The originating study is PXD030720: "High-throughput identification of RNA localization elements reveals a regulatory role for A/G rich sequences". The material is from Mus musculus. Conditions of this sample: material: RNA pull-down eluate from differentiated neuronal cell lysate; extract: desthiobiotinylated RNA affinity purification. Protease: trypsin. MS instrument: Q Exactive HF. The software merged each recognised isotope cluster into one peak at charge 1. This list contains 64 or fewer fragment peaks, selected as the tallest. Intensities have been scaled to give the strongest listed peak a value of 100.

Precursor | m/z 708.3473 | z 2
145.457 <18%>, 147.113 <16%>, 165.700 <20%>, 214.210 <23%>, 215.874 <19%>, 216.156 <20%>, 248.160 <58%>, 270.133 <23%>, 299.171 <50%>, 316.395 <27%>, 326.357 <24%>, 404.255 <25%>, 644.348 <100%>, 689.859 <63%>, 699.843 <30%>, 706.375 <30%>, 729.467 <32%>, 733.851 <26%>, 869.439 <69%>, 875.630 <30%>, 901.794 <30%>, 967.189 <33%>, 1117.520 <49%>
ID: IGQTM(+15.99)YGTGSGVTK (prob. 90%)
Backbone bonds with an ion: 6 of 13; Protein match: Interferon-induced, double-stranded RNA-activated protein kinase (Eif2ak2, Q03963); Protein positions: 132-145; Organism: Mus musculus; Measured neutral mass: 1414.680 Da
Annotation: y1 (147.113); y2 (248.160); y4 (404.255); y8 (706.375); y9 (869.439); y11 (1117.520); b3 (299.171)